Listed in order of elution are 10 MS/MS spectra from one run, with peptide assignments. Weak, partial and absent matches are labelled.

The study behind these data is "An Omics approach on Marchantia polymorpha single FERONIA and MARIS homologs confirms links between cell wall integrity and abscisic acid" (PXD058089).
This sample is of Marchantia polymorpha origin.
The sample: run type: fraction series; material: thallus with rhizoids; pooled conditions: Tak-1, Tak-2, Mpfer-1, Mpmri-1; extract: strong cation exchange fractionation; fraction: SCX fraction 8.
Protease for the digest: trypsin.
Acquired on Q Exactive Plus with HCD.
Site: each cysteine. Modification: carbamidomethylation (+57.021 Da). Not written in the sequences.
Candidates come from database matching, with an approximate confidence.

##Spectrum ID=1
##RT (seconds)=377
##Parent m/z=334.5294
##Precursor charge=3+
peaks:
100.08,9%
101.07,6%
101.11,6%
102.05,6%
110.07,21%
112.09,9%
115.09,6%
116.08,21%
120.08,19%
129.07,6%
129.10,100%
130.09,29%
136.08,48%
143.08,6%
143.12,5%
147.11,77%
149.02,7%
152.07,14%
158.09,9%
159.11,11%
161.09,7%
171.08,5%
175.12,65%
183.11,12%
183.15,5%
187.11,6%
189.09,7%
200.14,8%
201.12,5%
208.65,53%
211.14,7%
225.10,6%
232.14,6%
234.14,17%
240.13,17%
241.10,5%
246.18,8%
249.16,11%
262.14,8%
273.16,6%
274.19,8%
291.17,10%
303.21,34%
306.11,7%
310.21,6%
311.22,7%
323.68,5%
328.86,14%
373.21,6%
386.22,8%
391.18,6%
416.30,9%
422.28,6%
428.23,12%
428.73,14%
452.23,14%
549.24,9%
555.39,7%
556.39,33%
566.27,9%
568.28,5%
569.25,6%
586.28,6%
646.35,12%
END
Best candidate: KQVDDLKR (80%)
Annotation: 101.07 is imm. Q; 101.11 is a1; 112.09 is imm. R-NH3; 120.08 is b2-H2O++; 158.09 is y1-NH3; 175.12 is y1; 200.14 is y3-NH3++; 208.65 is y3++; 240.13 is b2-NH3; 303.21 is y2; 323.68 is y5++; 328.86 is precursor-NH3+++; 373.21 is y6++; 416.30 is y3; 428.23 is y7-H2O++; 428.73 is y7-NH3++; 569.25 is b5-NH3; 586.28 is b5; 646.35 is y5

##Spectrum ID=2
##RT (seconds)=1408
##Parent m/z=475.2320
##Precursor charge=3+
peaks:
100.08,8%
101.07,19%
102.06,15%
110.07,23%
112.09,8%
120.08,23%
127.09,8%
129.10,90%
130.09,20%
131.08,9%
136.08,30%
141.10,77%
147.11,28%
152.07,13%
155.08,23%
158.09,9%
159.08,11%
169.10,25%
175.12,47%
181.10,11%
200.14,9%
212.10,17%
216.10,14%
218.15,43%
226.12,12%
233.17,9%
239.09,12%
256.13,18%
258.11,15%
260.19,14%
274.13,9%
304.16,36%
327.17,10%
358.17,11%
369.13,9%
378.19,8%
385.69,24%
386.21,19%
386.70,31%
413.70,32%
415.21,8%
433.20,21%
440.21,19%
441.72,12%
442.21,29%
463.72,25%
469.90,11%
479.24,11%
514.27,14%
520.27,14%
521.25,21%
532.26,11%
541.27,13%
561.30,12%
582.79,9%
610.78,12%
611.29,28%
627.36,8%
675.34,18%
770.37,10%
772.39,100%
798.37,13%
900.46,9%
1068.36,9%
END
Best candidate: not identified

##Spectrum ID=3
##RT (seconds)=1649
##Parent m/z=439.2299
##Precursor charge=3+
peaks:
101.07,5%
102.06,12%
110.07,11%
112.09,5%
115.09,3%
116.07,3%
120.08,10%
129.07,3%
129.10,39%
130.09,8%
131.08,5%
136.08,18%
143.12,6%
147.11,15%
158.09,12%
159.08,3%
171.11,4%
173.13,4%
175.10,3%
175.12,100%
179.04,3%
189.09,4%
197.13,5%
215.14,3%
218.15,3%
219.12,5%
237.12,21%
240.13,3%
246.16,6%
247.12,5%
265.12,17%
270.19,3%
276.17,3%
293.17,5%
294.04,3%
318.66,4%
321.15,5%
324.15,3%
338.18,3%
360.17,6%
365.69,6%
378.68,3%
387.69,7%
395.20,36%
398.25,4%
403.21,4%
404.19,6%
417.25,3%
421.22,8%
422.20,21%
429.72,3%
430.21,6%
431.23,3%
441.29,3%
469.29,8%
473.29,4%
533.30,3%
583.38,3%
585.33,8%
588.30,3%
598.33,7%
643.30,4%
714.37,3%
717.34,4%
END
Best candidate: not identified

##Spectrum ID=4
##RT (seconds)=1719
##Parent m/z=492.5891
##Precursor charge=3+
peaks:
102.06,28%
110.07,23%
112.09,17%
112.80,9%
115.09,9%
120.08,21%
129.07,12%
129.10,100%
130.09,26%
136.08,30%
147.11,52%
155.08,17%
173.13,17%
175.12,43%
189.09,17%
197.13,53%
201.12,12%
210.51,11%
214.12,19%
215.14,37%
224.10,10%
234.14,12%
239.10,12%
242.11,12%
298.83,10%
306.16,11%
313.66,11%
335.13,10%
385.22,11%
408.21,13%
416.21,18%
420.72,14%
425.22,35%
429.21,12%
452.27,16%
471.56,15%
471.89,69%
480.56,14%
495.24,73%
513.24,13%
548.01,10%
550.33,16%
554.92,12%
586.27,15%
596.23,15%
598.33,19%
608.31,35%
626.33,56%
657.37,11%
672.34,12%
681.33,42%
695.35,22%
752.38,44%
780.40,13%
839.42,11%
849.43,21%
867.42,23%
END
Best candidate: no confident match

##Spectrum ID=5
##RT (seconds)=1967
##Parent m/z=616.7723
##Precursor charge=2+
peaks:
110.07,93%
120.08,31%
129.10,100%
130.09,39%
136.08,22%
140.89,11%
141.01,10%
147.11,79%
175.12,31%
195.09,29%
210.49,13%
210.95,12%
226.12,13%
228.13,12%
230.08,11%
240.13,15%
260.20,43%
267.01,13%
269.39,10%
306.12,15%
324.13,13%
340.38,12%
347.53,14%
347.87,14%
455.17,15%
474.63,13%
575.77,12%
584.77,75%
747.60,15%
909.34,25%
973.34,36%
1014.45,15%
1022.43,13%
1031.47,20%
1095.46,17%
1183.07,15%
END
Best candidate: HGESM(ox)WNDLK (85%)
Mass error: +0.7 ppm
Annotation: 110.07 is imm. H; 129.10 is y1-H2O; 130.09 is y1-NH3; 147.11 is y1; 195.09 is b2; 260.20 is y2; 306.12 is b3-H2O; 324.13 is b3; 584.77 is precursor-CH4SO++; 909.34 is b8-CH4SO; 973.34 is b8; 1022.43 is b9-CH4SO; 1031.47 is y9-CH4SO; 1095.46 is y9

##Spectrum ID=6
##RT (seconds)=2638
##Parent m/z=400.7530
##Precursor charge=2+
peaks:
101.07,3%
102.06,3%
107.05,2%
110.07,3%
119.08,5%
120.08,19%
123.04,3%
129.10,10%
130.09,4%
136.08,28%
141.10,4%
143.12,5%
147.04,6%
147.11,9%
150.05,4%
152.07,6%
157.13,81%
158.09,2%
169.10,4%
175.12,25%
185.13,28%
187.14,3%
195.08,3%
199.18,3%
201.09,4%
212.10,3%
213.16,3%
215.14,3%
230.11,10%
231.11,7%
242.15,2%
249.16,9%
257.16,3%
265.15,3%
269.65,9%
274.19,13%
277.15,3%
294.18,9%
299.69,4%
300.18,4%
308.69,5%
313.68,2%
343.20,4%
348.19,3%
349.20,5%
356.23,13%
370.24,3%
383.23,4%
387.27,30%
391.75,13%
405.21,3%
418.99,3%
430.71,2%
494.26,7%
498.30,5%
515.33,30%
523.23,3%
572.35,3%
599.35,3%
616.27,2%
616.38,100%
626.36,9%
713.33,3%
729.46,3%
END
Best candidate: ALTQLVR (98%)
Mass error: -0.2 ppm
Annotation: 101.07 is imm. Q; 157.13 is a2; 158.09 is y1-NH3; 175.12 is y1; 185.13 is b2; 187.14 is LT-CO internal; 212.10 is TQ-H2O internal; 213.16 is LV internal; 215.14 is LT internal; 230.11 is TQ internal; 242.15 is QL internal; 257.16 is y2-NH3; 274.19 is y2; 299.69 is y5-H2O++; 300.18 is y5-NH3++; 308.69 is y5++; 343.20 is LTQ internal; 356.23 is y6-H2O++; 370.24 is y3-NH3; 387.27 is y3; 391.75 is precursor-H2O++; 498.30 is y4-NH3; 515.33 is y4; 599.35 is y5-NH3; 616.38 is y5; 729.46 is y6

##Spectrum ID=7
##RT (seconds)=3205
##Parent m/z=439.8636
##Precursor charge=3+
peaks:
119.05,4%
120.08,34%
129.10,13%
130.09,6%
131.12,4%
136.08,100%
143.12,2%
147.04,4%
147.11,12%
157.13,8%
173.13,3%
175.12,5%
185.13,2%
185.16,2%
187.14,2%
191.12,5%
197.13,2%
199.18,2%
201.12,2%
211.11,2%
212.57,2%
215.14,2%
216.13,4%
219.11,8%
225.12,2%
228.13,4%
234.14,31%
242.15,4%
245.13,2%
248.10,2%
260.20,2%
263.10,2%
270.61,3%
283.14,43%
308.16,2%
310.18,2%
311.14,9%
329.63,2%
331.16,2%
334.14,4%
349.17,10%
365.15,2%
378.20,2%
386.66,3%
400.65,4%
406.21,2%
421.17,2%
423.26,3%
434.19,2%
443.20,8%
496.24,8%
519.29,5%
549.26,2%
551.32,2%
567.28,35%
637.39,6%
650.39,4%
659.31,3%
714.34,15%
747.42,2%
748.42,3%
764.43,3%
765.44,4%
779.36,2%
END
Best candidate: no confident match

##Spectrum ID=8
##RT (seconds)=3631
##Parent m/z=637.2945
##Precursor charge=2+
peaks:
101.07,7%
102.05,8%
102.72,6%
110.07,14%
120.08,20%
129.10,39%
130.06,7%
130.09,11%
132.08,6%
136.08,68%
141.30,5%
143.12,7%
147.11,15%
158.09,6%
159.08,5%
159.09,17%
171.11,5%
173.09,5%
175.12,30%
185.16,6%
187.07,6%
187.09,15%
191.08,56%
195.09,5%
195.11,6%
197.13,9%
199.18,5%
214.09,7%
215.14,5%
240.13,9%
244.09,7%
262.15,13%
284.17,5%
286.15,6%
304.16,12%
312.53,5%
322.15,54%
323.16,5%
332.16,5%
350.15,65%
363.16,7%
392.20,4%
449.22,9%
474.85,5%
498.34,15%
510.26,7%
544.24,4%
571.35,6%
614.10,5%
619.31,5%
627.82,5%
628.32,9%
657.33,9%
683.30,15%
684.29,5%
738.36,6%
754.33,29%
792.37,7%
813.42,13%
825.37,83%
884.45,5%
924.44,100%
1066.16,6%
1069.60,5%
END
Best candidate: YWVAASYEER (90%)
Mass error: -2.4 ppm
Annotation: 102.05 is imm. E; 136.08 is imm. Y; 143.12 is VA-CO internal; 158.09 is y1-NH3; 159.08 is AS internal; 159.09 is imm. W; 171.11 is VA internal; 175.12 is y1; 286.15 is y2-H2O; 304.16 is y2; 322.15 is a2; 350.15 is b2; 449.22 is b3; 683.30 is y5; 754.33 is y6; 825.37 is y7; 924.44 is y8
Probably co-isolated: ADGFAGVFPEHK [z=2] - 147.11 is y1; 187.07 is b2; 244.09 is b3; 510.26 is y4; 657.33 is y5; 813.42 is y7

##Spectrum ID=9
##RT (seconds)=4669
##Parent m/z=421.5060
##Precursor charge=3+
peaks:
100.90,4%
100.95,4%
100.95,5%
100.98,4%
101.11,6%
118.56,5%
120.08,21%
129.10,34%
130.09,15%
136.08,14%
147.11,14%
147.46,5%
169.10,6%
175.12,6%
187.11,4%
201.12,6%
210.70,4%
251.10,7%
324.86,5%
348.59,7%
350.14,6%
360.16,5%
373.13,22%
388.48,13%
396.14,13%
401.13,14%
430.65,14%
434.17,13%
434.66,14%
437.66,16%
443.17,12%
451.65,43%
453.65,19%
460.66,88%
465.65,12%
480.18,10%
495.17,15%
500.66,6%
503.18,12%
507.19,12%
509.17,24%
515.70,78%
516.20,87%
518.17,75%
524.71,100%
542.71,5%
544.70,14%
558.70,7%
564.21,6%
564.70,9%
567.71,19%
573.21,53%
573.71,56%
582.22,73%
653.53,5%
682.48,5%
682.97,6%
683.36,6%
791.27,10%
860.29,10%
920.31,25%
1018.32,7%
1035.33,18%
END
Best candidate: not identified

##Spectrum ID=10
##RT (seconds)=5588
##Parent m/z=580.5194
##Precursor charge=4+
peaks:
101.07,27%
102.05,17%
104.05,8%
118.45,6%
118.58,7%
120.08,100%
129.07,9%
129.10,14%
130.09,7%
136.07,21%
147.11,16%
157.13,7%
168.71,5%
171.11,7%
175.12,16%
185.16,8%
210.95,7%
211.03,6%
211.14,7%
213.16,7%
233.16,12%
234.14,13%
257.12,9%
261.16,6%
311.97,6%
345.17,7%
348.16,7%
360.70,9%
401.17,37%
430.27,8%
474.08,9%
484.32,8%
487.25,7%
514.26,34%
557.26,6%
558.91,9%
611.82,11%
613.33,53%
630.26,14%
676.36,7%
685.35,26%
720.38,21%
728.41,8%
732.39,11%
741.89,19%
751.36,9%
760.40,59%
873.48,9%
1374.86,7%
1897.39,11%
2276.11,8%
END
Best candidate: unidentified